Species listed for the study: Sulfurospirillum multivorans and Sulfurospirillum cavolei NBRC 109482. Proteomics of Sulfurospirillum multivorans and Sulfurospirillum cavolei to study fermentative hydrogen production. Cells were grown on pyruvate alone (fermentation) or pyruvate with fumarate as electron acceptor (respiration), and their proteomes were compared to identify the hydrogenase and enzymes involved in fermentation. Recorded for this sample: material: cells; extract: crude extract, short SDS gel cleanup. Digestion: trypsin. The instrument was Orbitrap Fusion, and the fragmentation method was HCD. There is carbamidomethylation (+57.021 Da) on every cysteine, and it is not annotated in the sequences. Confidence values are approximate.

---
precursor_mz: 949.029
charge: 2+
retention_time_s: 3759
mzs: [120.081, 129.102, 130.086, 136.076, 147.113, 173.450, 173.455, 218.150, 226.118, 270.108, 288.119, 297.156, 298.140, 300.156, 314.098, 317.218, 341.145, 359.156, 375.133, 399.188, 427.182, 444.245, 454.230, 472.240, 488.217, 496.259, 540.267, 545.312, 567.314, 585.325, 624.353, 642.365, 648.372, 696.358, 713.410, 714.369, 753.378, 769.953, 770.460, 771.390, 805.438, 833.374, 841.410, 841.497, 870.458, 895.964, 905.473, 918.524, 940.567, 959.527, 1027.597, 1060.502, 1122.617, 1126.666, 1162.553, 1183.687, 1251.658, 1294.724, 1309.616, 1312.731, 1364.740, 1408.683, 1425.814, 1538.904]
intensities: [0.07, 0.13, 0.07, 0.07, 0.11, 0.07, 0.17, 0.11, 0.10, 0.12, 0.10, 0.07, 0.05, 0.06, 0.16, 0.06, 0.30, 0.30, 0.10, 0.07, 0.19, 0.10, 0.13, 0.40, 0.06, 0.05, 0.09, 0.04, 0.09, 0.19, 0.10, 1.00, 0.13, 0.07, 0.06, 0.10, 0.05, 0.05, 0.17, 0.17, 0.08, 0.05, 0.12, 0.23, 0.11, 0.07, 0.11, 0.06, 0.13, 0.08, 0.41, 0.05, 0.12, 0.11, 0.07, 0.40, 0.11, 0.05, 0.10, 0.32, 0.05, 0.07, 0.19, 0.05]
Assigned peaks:
- 147.113: y1 +K
- 218.150: y2 +A
- 317.218: y3 +V
- 545.312: y5 +PM
- 642.365: y6 +P
- 770.460: y7 +K
- 841.497: y8 +A
- 940.567: y9 +V
- 1027.597: y10 +S
- 1126.666: y11 +V
- 1183.687: y12 +G
- 1312.731: y13 +E
- 1425.814: y14 +L
- 713.410: y14++
- 1538.904: y15 +L
- 769.953: y15++
- 288.119: b3 +DAT
- 359.156: b4 +A
- 472.240: b5 +L
- 585.325: b6 +L
- 714.369: b7 +E
- 771.390: b8 +G
- 870.458: b9 +V
- 129.102: y1-H2O
- 130.086: y1-NH3
- 1294.724: y13-H2O
- 270.108: b3-H2O
- 341.145: b4-H2O
- 454.230: b5-H2O
- 567.314: b6-H2O
- 696.358: b7-H2O
- 753.378: b8-H2O
- 444.245: a5
- 300.156: int. LEG
- 496.259: int. PPMVA
Proposed peptide: DATALLEGVSVAKPPMVAK
Reliability: confident, 99%
Competing matches: none
PTMs: none | Elemental formula: C84H145N21O26S | Explained intensity: 70% | Cleavages seen: 15 of 18 | From protein: DsrE/DsrF-like family protein (SMUL_2989, A0AA86ANQ2) | Position in protein: 114-132 | Organism: Sulfurospirillum multivorans | Neutral mass: 1896.043 Da | Order not fixed by the main ion series: D1-T3, P15-M16